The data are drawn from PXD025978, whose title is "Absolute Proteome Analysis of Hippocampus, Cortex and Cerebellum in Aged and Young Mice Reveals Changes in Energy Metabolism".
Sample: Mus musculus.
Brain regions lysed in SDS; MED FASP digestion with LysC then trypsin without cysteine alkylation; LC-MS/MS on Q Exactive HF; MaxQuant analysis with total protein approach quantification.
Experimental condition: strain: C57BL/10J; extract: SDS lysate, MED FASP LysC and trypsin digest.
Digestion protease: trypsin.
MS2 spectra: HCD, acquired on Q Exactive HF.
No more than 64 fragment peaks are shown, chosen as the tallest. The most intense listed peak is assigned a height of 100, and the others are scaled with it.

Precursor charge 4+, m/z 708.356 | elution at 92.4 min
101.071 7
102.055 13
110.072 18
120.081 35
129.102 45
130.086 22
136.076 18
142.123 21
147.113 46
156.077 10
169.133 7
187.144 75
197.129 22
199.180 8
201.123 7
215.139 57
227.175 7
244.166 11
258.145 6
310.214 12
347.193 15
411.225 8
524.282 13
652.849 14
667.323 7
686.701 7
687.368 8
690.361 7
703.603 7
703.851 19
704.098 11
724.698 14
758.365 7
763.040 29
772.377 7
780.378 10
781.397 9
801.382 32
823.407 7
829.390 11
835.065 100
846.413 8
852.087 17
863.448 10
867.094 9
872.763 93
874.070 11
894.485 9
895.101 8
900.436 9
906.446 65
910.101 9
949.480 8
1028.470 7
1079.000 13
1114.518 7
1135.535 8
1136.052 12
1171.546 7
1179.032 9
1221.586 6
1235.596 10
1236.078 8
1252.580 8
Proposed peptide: ITITN[Deamidated]DQNRLTPEEIERMVNDAEK
Probability correct: 0.15
Lower-ranked matches: ITITNDQN[Deamidated]RLTPEEIERMVNDAEK [0.15]; ITITNDQNRLTPEEIERMVNDAEK picked at isotope +1 [0.05]
Measured neutral mass: 2829.395 Da
Matched peaks, assuming the first:
101.071: immonium Q
102.055: immonium E
129.102: y1-H2O
130.086: y1-NH3
147.113: y1
187.144: a2
197.129: b2-H2O
215.139: b2
258.145: y2-H2O
310.214: b3-H2O
347.193: y3
667.323: y11(2+)
703.851: parent-H2O(4+)
704.098: parent-NH3(4+)
724.698: y18(3+)
763.040: y19(3+)
780.378: y13(2+)
801.382: y20(3+)
835.065: y21(3+)
872.763: y22(3+)
906.446: y23(3+)
1135.535: y19-NH3(2+)